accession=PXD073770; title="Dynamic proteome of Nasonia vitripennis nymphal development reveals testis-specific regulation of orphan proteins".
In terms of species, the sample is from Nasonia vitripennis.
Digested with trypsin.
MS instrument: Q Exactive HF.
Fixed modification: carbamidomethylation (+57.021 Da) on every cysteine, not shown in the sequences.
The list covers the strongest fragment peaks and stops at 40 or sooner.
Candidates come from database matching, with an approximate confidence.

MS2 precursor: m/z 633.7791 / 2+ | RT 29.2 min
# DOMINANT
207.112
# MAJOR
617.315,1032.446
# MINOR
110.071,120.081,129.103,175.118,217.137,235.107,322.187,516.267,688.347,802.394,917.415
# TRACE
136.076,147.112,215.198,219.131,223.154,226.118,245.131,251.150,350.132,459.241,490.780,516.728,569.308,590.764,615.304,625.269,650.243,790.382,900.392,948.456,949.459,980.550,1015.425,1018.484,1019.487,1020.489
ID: SFDDNATGHFR
Certainty: 0.99
Other possibilities: none
Modifications: none; Calculated mass: 1265.5425 Da; Share of listed intensity explained: 76%; Bond coverage: 9 of 10; Protein: Uncharacterized protein (A0A7M7H5T0); Residues: 220-230; Residues the ladder does not order: S1-F2
Peak labels:
175.118 y1
322.187 y2
459.241 y3
516.267 y4
617.315 y5
688.347 y6
802.394 y7
917.415 y8
1032.446 y9
516.728 y9²⁺
235.107 b2
350.132 b3
650.243 b6
900.392 y8-NH3
1015.425 y9-NH3
207.112 a2
625.269 parent-NH3²⁺
110.071 immonium H
120.081 immonium F